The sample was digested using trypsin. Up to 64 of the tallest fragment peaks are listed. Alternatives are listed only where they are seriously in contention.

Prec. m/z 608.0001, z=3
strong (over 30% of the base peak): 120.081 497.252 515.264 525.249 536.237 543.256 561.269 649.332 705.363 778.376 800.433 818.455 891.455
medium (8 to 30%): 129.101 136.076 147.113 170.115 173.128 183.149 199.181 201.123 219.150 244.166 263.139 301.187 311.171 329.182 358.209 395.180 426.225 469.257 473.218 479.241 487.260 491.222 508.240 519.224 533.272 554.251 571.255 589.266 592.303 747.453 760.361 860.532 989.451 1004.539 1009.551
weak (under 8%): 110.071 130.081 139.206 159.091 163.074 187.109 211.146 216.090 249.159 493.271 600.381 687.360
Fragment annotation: 147.113 [y1 +K] | 244.166 [y2 +P] | 301.187 [y3 +G] | 358.209 [y4 +G] | 592.303 [y6 +SF] | 649.332 [y7 +G] | 778.376 [y8 +E] | 891.455 [y9 +L] | 1004.539 [y10 +I] | 705.363 [b6] | 818.455 [b7 +L] | 129.101 [y1-H2O] | 760.361 [y8-H2O] | 687.360 [b6-H2O] | 800.433 [b7-H2O] | 219.150 [a2] | 120.081 [imm F]
Best hit: FVM[Oxidation]TPILILEGSFGGPK
How sure: 0.99
Molecular formula: C86H136N18O23S; Theoretical neutral mass: 1820.9746 Da; Precursor error: +2.1 ppm; Intensity explained: 39%; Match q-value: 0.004; Neutral mass: 1820.978 Da